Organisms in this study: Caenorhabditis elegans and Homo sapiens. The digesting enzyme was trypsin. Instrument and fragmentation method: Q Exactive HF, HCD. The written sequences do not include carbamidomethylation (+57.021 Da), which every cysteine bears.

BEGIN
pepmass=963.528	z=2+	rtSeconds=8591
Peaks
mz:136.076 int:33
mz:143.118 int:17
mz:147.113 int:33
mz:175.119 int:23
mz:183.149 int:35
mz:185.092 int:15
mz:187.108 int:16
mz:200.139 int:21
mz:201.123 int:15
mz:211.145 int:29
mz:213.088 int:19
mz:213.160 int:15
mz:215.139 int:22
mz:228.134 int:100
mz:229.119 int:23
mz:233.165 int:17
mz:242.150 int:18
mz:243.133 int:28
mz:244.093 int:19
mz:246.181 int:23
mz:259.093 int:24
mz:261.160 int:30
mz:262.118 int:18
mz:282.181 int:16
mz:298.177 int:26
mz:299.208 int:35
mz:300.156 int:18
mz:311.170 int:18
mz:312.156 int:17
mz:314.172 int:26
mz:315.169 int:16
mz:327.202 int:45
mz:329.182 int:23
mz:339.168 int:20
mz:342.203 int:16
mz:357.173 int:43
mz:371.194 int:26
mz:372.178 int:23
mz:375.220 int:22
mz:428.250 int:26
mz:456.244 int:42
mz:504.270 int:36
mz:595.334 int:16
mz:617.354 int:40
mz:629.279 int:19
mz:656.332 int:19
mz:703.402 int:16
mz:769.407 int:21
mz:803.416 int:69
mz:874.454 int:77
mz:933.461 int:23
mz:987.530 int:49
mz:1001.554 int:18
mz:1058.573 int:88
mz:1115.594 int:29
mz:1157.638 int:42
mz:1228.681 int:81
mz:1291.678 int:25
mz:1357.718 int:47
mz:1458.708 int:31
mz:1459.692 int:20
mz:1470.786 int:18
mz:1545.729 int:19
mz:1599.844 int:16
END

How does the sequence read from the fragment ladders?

Neutral precursor mass: 1925.041 Da, from m/z 963.528 at charge 2+.

For the y series, read from the C-terminus and start from water plus a proton (19.018):
y1 147.113: +128.095 = K
y2 246.181: +99.068 = V
y3 375.220: +129.039 = E
y4 504.270: +129.050 = E
y5 617.354: +113.084 = L/I
y(n) 803.416: +186.062 = a gap, perhaps W, or A + D, or E + G
y(n) 874.454: +71.038 = A
y(n) 987.530: +113.076 = L/I
y(n) 1058.573: +71.043 = A
y(n) 1157.638: +99.065 = V
y(n) 1228.681: +71.043 = A
y(n) 1357.718: +129.037 = E
y(n) 1470.786: +113.068 = L/I
y(n) 1599.844: +129.058 = E
Taking the last y ion from MH+ leaves 326.20 = an unread stretch

Take a proton (1.007) as the start and read the b series from the N-terminus:
b(n) 228.134: +227.127 = a gap, perhaps A + R, or L/I + N, or Q + V
b(n) 327.202: +99.068 = V
b(n) 456.244: +129.042 = E
b(n) 769.407: +313.163 = an unread stretch

So far the sequence reads [227.127]VELEAVALA[186.062]LEEVK, with masses in place of the unread parts. Each L may be isoleucine.

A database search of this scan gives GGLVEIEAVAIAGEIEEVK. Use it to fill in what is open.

227.127: GGL, 227.127 by calculation
186.062: GE, 186.064 by calculation
The peptide's calculated mass is 1925.036 Da.

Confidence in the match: 0.99
Peaks accounted for: 147.113 is y1, 200.139 is a3, 201.123 is internal VE-CO, 213.160 is internal LV, 215.139 is internal EI-CO, 228.134 is b3, 229.119 is internal VE, 242.150 is internal AVA, 243.133 is internal EI, 246.181 is y2, 259.093 is internal EE, 299.208 is a4, 300.156 is internal EAV, 314.172 is internal IEA, 327.202 is b4, 342.203 is internal LVE, 371.194 is internal EAVA, 372.178 is internal EIE, 375.220 is y3, 428.250 is a5, 456.244 is b5, 504.270 is y4, 617.354 is y5, 769.407 is b8, 803.416 is y7, 874.454 is y8, 987.530 is y9, 1058.573 is y10, 1157.638 is y11, 1228.681 is y12, 1291.678 is b14-H2O, 1357.718 is y13, 1470.786 is y14, 1599.844 is y15